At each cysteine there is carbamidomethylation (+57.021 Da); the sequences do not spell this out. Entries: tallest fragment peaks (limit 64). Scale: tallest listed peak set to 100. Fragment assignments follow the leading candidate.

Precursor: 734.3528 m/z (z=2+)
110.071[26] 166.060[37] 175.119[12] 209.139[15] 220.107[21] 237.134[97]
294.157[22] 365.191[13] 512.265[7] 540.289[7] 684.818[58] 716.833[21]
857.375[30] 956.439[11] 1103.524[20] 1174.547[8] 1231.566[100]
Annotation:
* 175.119 = y1
* 540.289 = y4
* 857.375 = y7
* 956.439 = y8
* 1103.524 = y9
* 1174.547 = y10
* 1231.566 = y11
* 684.818 = y12^2
* 237.134 = b2
* 294.157 = b3
* 365.191 = b4
* 512.265 = b5
* 209.139 = a2
* 110.071 = imm. H
Suggested sequence: VHGAFVSDDEVHR (prob. 99%)
Mods: none
Chemical formula: C63H94N20O21
Share of listed intensity explained: 84%
Bonds covered: 8 of 12
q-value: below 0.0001
Order taken from the database: S7-D9, E10-H12

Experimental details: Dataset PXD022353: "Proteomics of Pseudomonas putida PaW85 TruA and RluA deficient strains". The sample was taken from Pseudomonas putida KT2440. Conditions of this sample: strain: PaW85 (KT2440 isogenic); material: whole cells; genotype: rluA deletion; medium: M9 glucose + casamino acids; time: mid-log phase. The digestion used trypsin. The spectra were recorded on LTQ Orbitrap XL.